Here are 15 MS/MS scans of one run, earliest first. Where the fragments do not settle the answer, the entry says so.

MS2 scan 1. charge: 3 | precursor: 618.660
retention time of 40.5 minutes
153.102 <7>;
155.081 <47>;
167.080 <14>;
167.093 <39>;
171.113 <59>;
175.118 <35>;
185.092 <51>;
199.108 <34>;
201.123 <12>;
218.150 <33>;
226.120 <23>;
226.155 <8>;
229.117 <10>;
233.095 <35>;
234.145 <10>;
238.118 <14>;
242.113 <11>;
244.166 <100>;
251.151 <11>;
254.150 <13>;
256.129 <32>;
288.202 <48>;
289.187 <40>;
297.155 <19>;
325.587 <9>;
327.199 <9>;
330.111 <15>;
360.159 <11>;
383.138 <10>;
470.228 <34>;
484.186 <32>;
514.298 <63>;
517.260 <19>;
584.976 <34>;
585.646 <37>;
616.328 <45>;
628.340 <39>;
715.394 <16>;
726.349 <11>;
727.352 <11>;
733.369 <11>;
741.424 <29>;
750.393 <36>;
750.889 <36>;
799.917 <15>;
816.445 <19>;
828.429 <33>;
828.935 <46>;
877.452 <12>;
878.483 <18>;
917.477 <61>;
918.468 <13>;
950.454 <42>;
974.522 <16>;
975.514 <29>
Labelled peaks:
y2 +AK	218.150
y3 +A	289.187
y5 +PQ	514.298
y6 +N	628.340
y7 +I	741.424
y8 +H	878.483
y13++	750.393
y14++ +V	799.917
y15++ +G	828.429
y16+++ +P	584.976
b2 +TP	199.108
b3 +G	256.129
y2-NH3	201.123
b3-H2O	238.118
a2	171.113
int. PGV	254.150
int. PQA	297.155
y13++ iso1	750.889
y15++ iso1	828.935
Peptide matches:
1. TPGVGEH(cam)QLHINPQAAK (50%)
2. TPGVGE(cam)HQLHINPQAAK (10%)
3. TPGVGE(cam)HQIHINPQAAK (10%)

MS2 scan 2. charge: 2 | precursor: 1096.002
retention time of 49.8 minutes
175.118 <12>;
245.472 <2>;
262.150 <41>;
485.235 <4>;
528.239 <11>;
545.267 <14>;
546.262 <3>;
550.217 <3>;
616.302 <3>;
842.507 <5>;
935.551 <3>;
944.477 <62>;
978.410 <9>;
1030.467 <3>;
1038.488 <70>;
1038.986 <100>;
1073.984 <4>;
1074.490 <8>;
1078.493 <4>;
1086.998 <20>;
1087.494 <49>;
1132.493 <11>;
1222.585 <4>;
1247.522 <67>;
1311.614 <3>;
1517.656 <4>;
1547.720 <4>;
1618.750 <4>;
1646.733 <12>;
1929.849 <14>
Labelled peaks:
y1 +R	175.118
y2 +S	262.150
y5 +PGE	545.267
y6 +A	616.302
y9 +QTV	944.477
b13	1247.522
b17	1646.733
b20 +PGE	1929.849
y5-NH3	528.239
precursor-H2O++	1086.998
precursor-NH3++	1087.494
Peptide matches:
1. DSLGANVGNNPGEQTVAPGESR plus a sodium ion in place of a proton (+21.982 Da), site not determined (40%)

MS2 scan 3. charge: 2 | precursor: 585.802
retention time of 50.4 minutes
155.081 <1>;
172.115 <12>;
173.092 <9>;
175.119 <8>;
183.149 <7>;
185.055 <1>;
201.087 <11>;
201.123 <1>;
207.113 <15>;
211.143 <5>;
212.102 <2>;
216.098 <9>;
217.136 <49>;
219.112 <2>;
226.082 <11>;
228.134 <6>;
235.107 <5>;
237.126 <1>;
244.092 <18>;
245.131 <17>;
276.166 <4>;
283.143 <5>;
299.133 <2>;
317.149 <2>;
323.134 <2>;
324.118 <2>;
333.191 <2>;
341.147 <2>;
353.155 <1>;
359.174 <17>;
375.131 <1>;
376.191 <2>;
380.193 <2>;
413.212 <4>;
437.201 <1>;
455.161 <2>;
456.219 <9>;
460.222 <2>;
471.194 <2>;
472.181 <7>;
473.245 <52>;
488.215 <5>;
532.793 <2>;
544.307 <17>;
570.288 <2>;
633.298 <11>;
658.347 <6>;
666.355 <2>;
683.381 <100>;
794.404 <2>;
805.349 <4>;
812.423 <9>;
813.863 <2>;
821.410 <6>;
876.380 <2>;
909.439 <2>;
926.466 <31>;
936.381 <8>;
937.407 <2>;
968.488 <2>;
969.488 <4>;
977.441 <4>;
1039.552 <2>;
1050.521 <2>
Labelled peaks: none made
Peptide matches: no reliable match

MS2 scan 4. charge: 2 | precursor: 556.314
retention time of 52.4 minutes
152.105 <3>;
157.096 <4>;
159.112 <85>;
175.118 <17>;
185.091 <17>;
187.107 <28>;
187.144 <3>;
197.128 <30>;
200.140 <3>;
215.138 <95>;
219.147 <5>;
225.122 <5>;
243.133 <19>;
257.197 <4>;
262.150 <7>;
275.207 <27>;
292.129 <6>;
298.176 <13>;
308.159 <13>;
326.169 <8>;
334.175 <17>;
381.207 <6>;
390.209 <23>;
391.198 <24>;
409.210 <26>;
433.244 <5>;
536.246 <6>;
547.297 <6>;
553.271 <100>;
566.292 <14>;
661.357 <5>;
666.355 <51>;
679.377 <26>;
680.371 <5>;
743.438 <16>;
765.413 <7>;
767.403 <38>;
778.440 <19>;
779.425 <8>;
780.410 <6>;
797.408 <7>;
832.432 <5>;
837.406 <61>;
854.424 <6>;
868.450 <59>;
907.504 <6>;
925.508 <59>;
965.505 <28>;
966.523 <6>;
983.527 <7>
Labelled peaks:
y2 +KK	275.207
y5 +GPD(na)	566.292
y6 +I	679.377
y7 +V	778.440
y8 +F	925.508
b2 +SV	187.107
b3 +F	334.175
b4 +V	433.244
b8	837.406
b9 +K	965.505
y2-H2O	257.197
y6-H2O	661.357
y7-NH3++	381.207
y8-H2O	907.504
a2	159.112
Peptide matches:
1. SVFVIGPDKK + a sodium ion in place of a proton (+21.982 Da) (site open) (90%)

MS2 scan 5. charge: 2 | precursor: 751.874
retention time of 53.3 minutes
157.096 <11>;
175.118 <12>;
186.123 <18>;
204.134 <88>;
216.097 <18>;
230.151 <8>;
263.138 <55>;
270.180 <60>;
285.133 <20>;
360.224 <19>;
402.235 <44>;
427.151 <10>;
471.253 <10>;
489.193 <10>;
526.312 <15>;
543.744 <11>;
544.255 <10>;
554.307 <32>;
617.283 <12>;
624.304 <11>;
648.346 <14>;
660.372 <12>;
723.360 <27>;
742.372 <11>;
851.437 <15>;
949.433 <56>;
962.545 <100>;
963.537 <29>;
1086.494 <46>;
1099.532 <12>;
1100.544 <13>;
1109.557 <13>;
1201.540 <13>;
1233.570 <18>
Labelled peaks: none made
Peptide matches: unknown

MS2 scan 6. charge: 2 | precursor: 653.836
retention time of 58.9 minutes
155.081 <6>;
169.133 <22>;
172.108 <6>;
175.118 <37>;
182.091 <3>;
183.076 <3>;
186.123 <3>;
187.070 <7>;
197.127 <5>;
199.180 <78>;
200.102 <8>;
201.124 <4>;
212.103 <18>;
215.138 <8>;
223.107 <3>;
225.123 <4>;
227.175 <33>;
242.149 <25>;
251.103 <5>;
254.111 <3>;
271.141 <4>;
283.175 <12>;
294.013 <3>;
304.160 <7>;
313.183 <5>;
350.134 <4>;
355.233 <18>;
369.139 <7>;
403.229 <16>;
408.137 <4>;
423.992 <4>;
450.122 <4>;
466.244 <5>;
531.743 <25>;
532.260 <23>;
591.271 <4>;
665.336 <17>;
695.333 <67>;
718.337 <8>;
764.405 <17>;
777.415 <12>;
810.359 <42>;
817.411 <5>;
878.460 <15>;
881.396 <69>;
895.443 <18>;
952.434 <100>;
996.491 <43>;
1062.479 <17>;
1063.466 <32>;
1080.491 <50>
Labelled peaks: none made
Peptide matches: unknown

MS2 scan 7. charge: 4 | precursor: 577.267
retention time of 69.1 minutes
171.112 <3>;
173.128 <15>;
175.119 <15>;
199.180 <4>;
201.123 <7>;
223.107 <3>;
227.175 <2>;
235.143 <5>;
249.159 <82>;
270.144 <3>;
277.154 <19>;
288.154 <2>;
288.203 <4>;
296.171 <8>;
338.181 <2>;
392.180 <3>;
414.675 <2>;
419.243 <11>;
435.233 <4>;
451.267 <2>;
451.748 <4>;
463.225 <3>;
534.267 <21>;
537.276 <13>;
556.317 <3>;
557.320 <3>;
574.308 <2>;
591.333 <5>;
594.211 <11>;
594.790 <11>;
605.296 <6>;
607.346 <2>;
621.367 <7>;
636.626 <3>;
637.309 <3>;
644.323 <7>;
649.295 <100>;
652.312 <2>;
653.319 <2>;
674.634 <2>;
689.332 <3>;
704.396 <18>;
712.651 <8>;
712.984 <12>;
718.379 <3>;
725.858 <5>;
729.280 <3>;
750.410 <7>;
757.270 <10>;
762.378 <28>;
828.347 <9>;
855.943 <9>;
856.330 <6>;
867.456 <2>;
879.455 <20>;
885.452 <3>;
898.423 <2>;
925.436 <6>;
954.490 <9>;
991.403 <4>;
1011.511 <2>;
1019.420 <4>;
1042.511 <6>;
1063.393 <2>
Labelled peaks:
y1 +R	175.119
y2 +Y	338.181
y3 +P	435.233
y4 +R	591.333
y4++	296.171
y7++ +PVD	451.748
y9++ +GN	537.276
y10++ +D	594.790
y11++ +V	644.323
y12++ +Y	725.858
y17+++	674.634
y18+++ +N	712.651
b2 +GI	171.112
b6	594.211
b7 +Y	757.270
y4-NH3	574.308
y5-NH3	689.332
y7-NH3	885.452
a7	729.280
y18+++ iso1	712.984
Peptide matches:
1. GINDGDYVYVDGNPVDRPYR + a sodium ion in place of a proton (+21.982 Da) (site open) (90%)

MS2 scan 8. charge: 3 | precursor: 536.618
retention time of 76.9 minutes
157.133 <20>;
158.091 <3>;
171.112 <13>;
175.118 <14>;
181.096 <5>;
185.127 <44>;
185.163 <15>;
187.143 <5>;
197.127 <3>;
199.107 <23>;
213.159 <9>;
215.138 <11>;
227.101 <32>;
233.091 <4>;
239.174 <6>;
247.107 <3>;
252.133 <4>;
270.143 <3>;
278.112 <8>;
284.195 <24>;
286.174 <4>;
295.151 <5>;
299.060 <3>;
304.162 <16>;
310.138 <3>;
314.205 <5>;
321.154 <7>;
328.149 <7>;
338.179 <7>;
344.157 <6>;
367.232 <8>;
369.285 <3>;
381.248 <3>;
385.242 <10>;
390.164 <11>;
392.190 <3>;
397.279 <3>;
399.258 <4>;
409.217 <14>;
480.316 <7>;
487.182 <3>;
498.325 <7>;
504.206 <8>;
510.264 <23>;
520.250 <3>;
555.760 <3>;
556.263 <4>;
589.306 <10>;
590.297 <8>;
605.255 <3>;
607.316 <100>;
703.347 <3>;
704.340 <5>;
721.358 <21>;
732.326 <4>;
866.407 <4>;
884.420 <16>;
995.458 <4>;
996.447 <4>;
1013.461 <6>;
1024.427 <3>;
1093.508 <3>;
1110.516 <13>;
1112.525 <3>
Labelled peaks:
y1 +R	175.118
y2 +Y	338.179
y3 +A	409.217
y4 +T	510.264
y5 +P	607.316
y5++	304.162
y6 +N	721.358
y7 +Y	884.420
y8 +E	1013.461
y9 +P	1110.516
y9++	555.760
b2 +IV	213.159
b3 +A	284.195
b4 +I	397.279
b5 +T	498.325
y1-NH3	158.091
y2-NH3	321.154
y3-NH3	392.190
y5-H2O	589.306
y6-H2O	703.347
y7-H2O	866.407
y8-H2O	995.458
b5-H2O	480.316
a2	185.163
a4	369.285
int. AI-CO	157.133
int. VA	171.112
int. TP-H2O	181.096
int. AI	185.127
int. IT-CO	187.143
int. IT-H2O	197.127
int. TP	199.107
int. IT	215.138
int. PE	227.101
int. PTA-H2O	252.133
int. PTA	270.143
int. YN	278.112
int. AIT	286.174
int. TPE-H2O	310.138
int. TPE	328.149
int. VAIT	385.242
int. PEY	390.164
int. PEYN	504.206
y9++ iso1	556.263
Peptide matches:
1. IVAITPEYNPTAYR (75%)

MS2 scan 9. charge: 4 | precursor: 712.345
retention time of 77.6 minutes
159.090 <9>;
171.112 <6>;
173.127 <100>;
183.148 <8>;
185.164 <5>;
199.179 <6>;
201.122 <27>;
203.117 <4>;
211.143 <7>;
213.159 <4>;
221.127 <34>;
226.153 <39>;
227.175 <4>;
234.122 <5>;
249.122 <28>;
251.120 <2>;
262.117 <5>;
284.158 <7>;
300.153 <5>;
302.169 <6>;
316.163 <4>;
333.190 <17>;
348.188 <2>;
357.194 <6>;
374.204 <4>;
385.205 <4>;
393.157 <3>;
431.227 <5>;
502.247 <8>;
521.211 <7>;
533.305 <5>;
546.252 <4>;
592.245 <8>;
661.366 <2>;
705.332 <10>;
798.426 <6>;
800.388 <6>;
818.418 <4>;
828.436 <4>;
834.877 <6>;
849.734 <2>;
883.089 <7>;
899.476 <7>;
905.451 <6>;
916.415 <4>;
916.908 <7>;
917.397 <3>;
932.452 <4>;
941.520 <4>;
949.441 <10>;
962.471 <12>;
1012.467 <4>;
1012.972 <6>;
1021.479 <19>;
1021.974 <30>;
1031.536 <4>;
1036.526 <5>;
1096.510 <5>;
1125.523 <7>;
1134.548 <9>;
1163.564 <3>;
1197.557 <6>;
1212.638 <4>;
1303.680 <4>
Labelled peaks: none made
Peptide matches: none found

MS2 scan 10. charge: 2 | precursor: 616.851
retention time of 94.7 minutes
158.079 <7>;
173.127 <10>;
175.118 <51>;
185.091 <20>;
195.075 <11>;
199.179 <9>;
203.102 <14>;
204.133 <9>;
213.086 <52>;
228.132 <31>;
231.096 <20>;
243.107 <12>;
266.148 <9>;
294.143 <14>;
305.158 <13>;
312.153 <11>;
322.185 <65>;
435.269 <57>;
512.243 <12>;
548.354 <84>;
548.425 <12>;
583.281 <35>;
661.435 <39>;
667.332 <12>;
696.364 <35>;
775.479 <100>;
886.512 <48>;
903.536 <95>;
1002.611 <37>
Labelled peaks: none made
Peptide matches: no confident match

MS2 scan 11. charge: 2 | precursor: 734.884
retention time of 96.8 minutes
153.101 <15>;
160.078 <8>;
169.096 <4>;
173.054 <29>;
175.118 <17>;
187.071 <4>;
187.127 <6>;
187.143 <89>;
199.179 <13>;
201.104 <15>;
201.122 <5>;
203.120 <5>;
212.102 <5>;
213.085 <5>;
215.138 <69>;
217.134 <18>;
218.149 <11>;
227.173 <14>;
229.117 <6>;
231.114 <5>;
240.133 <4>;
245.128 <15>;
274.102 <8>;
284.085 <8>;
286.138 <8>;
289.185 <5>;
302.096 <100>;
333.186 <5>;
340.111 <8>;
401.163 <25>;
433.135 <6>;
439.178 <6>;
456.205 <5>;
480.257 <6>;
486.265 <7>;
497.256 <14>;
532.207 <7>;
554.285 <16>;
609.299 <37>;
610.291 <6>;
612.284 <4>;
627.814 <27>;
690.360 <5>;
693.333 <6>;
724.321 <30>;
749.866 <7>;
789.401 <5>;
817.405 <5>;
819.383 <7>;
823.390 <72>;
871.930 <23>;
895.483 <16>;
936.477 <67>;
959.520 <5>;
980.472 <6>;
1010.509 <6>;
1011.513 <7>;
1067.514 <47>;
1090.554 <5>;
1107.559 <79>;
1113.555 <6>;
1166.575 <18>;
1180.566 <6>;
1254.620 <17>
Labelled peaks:
y2 +AK	218.149
y3 +A	289.185
y9	895.483
y10 +D	1010.509
y11 +P	1107.559
y11++	554.285
y12 +F	1254.620
y12++	627.814
b2 +TL	215.138
b11	1180.566
y2-NH3	201.122
a2	187.143
y10 iso1	1011.513
Peptide matches:
1. TLFPDTAGLIEAAK with a sodium ion in place of a proton (+21.982 Da) (unlocalised) (40%)

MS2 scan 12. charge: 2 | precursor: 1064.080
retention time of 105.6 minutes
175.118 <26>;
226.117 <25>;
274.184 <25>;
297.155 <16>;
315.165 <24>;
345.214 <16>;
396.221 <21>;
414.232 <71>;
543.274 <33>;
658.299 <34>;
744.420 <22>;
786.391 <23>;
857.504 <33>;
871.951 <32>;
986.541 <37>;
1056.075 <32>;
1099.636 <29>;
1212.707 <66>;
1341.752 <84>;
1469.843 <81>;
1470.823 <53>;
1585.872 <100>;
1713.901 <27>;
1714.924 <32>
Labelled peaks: none made
Peptide matches: none found

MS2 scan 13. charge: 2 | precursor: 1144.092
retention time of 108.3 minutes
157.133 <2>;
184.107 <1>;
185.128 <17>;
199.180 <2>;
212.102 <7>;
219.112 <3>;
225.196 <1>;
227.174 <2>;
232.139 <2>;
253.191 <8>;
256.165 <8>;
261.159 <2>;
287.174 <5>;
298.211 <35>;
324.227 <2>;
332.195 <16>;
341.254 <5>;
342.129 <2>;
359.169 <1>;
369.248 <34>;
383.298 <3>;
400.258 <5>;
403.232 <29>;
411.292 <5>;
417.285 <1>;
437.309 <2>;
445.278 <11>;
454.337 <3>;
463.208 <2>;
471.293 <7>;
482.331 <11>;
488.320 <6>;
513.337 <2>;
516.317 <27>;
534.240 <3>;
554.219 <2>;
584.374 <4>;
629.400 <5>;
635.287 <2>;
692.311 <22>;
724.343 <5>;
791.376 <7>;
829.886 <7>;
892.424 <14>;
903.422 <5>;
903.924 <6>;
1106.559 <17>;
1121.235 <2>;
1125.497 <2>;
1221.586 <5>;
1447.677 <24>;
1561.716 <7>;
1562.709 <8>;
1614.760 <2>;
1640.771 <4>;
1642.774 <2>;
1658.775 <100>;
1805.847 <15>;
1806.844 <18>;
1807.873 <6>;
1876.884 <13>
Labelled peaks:
y2 +GR	232.139
y4 +GC(pam)	463.208
y5 +A	534.240
y6 +T	635.287
y7 +G	692.311
y8 +V	791.376
y9 +T	892.424
y11 +TI	1106.559
y12 +D	1221.586
y14 +PE	1447.677
y14++	724.343
y15 +N	1561.716
y16 +P	1658.775
y16++	829.886
y17 +F	1805.847
y17++	903.422
y18 +A	1876.884
b2 +LA	185.128
b3 +I	298.211
b4 +I	411.292
b5 +A	482.331
b6 +F	629.400
y16-H2O	1640.771
a2	157.133
a4	383.298
a5	454.337
int. PN-CO	184.107
int. II-CO	199.180
int. PN	212.102
int. AF	219.112
int. II	227.174
int. IAF	332.195
int. PED	342.129
int. FPN	359.169
int. AIIA	369.248
int. IIAF	445.278
y17++ iso1	903.924
y15 iso1	1562.709
y17 iso1	1806.844
Peptide matches:
1. LAIIAFPNPEDTITVGTAGC(pam)GR (75%)

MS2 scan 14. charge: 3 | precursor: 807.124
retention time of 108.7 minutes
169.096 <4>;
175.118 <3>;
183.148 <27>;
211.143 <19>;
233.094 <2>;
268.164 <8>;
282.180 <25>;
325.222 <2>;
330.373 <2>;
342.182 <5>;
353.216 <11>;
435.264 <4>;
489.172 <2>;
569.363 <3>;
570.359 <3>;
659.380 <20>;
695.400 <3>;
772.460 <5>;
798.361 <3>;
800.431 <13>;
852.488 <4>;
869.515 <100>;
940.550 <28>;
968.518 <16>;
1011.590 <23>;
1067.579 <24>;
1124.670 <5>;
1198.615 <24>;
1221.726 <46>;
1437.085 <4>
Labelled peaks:
y1 +R	175.118
y7	659.380
y8 +I	772.460
y9 +P	869.515
y9++	435.264
y10 +A	940.550
y11 +A	1011.590
y12 +L	1124.670
y13 +P	1221.726
b5	569.363
b7 +GC(pam)	800.431
b9 +PA	968.518
b10 +V	1067.579
b11 +M	1198.615
y9-NH3	852.488
int. PA	169.096
int. PL-CO	183.148
int. PL	211.143
int. PAV	268.164
int. PLA	282.180
int. MPL	342.182
int. PLAA	353.216
Peptide matches:
1. KLVDIGC(pam)PAVMPLAAPIGSGLGIR (70%)

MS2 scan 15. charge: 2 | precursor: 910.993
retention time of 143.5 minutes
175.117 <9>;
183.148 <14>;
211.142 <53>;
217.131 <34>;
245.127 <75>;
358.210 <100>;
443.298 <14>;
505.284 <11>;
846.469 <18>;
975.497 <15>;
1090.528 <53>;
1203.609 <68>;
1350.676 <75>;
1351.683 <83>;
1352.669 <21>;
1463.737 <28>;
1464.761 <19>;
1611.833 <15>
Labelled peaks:
y1 +R	175.117
y9	975.497
y10 +D	1090.528
y11 +I	1203.609
y12 +F	1350.676
b2 +LP	211.142
b3 +F	358.210
b7	846.469
a2	183.148
int. PF-CO	217.131
int. PF	245.127
y12 iso1	1351.683
Peptide matches:
1. LPFIFIDEAESILGTR (90%)

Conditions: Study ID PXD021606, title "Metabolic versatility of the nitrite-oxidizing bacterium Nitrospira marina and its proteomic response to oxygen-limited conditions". The specimen is from Nitrospira marina Nb-295. The protease used was trypsin. MS/MS acquired on Q Exactive.